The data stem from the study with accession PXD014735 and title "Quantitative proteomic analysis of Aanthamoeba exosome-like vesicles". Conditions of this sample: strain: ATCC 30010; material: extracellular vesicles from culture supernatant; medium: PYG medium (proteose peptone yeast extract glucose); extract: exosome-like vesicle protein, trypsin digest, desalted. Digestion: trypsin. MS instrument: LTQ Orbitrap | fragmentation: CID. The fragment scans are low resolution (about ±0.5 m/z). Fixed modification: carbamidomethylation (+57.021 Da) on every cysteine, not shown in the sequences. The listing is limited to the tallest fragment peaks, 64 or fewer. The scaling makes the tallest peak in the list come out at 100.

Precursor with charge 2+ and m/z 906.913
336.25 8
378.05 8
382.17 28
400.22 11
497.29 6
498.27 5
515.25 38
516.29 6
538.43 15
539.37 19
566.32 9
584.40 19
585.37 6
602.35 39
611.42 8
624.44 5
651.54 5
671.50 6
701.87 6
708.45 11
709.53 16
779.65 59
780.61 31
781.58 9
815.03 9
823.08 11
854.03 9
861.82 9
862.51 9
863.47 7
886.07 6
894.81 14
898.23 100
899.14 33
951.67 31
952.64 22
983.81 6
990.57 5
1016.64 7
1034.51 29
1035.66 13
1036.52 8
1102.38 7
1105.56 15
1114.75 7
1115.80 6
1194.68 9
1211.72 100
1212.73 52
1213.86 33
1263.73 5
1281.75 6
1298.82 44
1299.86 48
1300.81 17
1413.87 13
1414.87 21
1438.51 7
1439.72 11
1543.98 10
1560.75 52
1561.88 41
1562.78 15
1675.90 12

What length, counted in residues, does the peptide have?
Its length is 16 residues.

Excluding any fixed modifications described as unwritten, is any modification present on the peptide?
No reportable modification.

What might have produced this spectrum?
HDFDSPYGDAGLYLSR
P(correct): 0.99
Competing matches: n/a

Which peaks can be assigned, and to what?
382.17,b3-H2O
400.22,b3
497.29,b4-H2O
515.25,b4
516.29,b4 isotope
538.43,y4
584.40,b5-H2O
585.37,b5-H2O isotope
602.35,b5
651.54,y5
671.50,a6
708.45,y6
779.65,y7
780.61,y7 isotope
862.51,b7
898.23,prec-H2O++
951.67,y9
952.64,y9 isotope
1016.64,b9-H2O
1034.51,b9
1035.66,b9 isotope
1105.56,b10
1114.75,y10
1115.80,y10 isotope
1194.68,y11-NH3
1211.72,y11
1212.73,y11 isotope
1281.75,y12-NH3
1298.82,y12
1413.87,y13
1560.75,y14
1561.88,y14 isotope
1675.90,y15

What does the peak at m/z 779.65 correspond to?
For m/z 779.65, the assignment is y7: the last 7 residues (AGLYLSR), charge 1+.

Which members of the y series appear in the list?
y4, y5, y6, y7, y9, y10, y11, y12, y13, y14 and y15.

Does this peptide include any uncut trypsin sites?
No missed sites.

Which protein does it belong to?
Leucine-binding protein domain-containing protein (ACA1_279470, L8H749), residues 79 to 94.